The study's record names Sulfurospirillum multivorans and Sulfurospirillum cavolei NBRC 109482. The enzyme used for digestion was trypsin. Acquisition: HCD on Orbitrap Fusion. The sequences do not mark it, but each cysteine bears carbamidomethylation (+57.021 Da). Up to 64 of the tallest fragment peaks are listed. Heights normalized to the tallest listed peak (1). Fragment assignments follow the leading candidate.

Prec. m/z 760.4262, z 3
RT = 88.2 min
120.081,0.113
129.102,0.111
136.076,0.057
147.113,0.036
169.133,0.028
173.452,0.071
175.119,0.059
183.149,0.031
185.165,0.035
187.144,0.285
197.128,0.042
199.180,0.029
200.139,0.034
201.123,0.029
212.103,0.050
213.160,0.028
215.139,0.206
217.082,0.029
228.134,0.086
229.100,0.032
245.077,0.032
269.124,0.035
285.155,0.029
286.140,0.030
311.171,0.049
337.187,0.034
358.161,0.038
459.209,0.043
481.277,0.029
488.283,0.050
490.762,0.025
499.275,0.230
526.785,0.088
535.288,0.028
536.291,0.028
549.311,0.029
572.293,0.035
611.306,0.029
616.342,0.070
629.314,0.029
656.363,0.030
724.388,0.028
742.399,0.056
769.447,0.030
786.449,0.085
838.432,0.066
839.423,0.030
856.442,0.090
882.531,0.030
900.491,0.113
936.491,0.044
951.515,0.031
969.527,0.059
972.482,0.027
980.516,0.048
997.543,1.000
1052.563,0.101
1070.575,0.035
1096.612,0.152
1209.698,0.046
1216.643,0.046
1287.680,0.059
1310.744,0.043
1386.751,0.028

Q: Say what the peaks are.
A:
mz,ion
175.119,y1 +R
488.283,y4 +ALE
616.342,y5 +Q
786.449,y7 +GL
900.491,y8 +N
997.543,y9 +P
499.275,y9++
1096.612,y10 +V
1209.698,y11 +I
1310.744,y12 +T
215.139,b2 +TL
459.209,b4 +ED
572.293,b5 +L
629.314,b6 +G
742.399,b7 +L
856.442,b8 +N
969.527,b9 +I
1070.575,b10 +T
980.516,y9-NH3
490.762,y9-NH3++
197.128,b2-H2O
611.306,b6-H2O
724.388,b7-H2O
838.432,b8-H2O
839.423,b8-NH3
951.515,b9-H2O
1052.563,b10-H2O
187.144,a2
185.165,int IV-CO
200.139,int LN-CO
212.103,int PN
213.160,int IV
217.082,int ED-CO
228.134,int LN
245.077,int ED
269.124,int PNG
285.155,int GLN
286.140,int DLG
311.171,int VPN
358.161,int LED

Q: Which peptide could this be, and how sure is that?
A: TLEDLGLNITIVPNGLQALER
Estimated confidence: 99%

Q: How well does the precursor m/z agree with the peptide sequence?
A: Calculated m/z: 760.4250; error: +1.5 ppm.

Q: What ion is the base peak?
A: At m/z 997.543 the ion is y9, which denotes the last 9 residues (PNGLQALER), charge 1+.